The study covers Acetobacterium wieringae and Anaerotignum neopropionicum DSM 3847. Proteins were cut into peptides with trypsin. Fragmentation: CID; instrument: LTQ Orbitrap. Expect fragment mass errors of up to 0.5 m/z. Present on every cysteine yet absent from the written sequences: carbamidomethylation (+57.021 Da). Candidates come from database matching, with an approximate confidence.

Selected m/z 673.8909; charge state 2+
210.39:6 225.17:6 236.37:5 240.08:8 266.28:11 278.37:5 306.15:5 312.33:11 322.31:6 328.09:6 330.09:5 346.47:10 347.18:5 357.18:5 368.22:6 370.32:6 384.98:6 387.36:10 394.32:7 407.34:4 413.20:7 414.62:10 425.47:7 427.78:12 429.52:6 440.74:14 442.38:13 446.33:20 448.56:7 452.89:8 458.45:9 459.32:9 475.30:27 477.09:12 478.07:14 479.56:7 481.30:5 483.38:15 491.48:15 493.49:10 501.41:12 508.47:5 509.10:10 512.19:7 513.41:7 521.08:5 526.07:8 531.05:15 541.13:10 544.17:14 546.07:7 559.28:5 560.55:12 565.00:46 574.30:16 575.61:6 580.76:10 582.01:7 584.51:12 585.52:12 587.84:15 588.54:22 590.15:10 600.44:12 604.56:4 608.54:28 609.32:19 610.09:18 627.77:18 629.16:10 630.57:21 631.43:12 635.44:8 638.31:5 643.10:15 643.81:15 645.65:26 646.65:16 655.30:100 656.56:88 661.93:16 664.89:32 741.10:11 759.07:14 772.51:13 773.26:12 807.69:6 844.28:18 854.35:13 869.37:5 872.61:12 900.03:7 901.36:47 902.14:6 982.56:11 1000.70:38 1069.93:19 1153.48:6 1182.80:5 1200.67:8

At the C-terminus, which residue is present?
Lysine (K).

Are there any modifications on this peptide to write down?
No.

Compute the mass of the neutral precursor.
1345.767 Da, where the mass equals 2 times (m/z − 1.00728).

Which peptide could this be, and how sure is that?
MSKVEAILSQLK - confident, 99%

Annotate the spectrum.
475.30 -> y4, 588.54 -> y5, 772.51 -> y7, 901.36 -> y8, 1000.70 -> y9, 565.00 -> y10^2, 608.54 -> y11^2, 347.18 -> b3, 446.33 -> b4, 872.61 -> b8, 1200.67 -> b11, 370.32 -> y3-H2O, 330.09 -> b3-NH3, 1182.80 -> b11-H2O, 664.89 -> parent-H2O^2

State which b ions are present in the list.
b3, b4, b8 and b11.

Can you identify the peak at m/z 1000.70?
mz=1000.70; ion=y9; description=the last 9 residues (VEAILSQLK), charge 1+

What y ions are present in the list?
y4, y5, y7, y8, y9, y10 and y11.

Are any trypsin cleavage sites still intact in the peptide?
Yes; the enzyme missed 1, after K3.